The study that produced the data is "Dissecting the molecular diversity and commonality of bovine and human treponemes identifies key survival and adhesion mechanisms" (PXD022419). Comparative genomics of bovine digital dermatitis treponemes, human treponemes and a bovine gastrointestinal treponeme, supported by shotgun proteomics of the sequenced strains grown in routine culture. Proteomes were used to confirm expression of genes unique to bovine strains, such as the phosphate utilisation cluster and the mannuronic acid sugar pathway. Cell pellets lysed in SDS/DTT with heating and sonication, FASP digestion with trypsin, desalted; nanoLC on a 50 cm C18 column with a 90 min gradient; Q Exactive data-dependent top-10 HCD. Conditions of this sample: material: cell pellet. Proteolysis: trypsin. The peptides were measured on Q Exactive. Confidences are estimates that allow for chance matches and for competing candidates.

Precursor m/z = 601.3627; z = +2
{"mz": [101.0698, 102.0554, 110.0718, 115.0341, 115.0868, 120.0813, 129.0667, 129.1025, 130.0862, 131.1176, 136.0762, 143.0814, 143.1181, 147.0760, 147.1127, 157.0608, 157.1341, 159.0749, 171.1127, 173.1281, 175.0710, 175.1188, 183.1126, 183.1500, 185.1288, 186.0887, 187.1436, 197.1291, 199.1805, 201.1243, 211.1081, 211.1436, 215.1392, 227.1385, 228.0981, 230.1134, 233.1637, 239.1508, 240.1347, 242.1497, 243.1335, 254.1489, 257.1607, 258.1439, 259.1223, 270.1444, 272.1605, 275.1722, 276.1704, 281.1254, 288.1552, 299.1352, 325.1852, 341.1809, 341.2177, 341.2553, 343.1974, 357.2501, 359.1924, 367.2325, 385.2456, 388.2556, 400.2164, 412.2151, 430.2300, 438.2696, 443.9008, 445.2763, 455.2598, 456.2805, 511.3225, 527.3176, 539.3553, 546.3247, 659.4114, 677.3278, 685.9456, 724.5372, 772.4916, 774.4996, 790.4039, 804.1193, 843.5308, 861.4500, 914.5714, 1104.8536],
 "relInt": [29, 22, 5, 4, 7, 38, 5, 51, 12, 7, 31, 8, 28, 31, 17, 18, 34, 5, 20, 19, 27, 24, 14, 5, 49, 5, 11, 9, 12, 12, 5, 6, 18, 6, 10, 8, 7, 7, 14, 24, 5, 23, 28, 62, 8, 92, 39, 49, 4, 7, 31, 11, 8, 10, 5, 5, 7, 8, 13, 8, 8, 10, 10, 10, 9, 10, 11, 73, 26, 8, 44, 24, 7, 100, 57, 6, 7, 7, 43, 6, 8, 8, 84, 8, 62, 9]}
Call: SSIAALLTGLQK
Certainty: 99%
Elemental formula: C53H96N14O17
Calculated mass: 1200.7078 Da
Explained intensity: 73%
Peak labels:
546.3247 → y5+
270.1444 → b3-H2O+
843.5308 → y8+
445.2763 → y4+
258.1439 → y2-NH3+
914.5714 → y9+
659.4114 → y6+
129.1025 → y1-H2O+
185.1288 → IA internal
275.1722 → y2+
772.4916 → y7+
272.1605 → SIA internal
157.1341 → IA-CO internal
147.0760 → a2+
288.1552 → b3+
101.0698 → imm(Q)
257.1607 → y2-H2O+
143.1181 → GL-CO internal
175.0710 → b2+
242.1497 → LQ internal
254.1489 → SIA-H2O internal
171.1127 → GL internal
173.1281 → SI-CO internal
157.0608 → b2-H2O+
215.1392 → LT internal
147.1127 → y1+
183.1126 → SI-H2O internal
359.1924 → b4+
201.1243 → SI internal
130.0862 → y1-NH3+
187.1436 → LT-CO internal
388.2556 → y3+
400.2164 → TGLQ internal
341.1809 → b4-H2O+
412.2151 → b5-H2O+
197.1291 → LT-H2O internal
430.2300 → b5+
385.2456 → LLTG internal
143.0814 → AA internal
343.1974 → SIAA internal
115.0868 → AA-CO internal
159.0749 → TG internal